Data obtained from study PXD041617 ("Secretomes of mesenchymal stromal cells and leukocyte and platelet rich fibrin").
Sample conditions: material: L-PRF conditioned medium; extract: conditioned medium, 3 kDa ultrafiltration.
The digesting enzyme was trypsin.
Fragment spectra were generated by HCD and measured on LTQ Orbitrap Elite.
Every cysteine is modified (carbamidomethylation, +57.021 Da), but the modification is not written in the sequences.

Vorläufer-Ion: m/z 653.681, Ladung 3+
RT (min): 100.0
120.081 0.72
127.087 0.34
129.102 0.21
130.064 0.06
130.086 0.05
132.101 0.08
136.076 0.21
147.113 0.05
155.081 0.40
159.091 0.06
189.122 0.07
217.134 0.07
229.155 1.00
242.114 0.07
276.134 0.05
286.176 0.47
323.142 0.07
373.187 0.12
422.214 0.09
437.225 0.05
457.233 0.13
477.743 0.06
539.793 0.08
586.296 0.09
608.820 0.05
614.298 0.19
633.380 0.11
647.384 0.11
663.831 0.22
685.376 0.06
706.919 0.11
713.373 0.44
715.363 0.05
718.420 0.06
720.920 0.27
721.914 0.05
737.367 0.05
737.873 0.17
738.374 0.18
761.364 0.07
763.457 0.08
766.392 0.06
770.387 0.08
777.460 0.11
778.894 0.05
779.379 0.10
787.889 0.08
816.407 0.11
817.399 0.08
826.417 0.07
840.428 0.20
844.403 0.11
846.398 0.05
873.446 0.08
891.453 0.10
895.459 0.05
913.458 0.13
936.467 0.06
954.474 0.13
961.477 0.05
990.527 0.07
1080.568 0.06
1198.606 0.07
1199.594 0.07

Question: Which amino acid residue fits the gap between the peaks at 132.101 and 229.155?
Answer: A gap of 97.054 fits proline (P), residue mass 97.053.

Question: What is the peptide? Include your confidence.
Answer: YKGQHVPGSPFQFTVGPL (0.90)

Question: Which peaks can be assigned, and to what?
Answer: {"F immonium": 120.081, "internal PG-CO": 127.087, "y1": 132.101, "Y immonium": 136.076, "internal PG": 155.081, "y2": 229.155, "internal PGS": 242.114, "internal FQ": 276.134, "y3": 286.176, "internal PFQ": 373.187, "internal GQHV": 422.214, "b9 2+": 477.743, "b5": 614.298, "b12 2+": 663.831, "a6": 685.376, "b6": 713.373, "b13 2+": 737.367, "b14-H2O 2+": 778.894, "b14-NH3 2+": 779.379, "b14 2+": 787.889, "y8-NH3": 891.453, "b9-H2O": 936.467, "b9": 954.474, "b11": 1198.606}

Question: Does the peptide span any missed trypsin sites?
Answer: n = 1; after K2.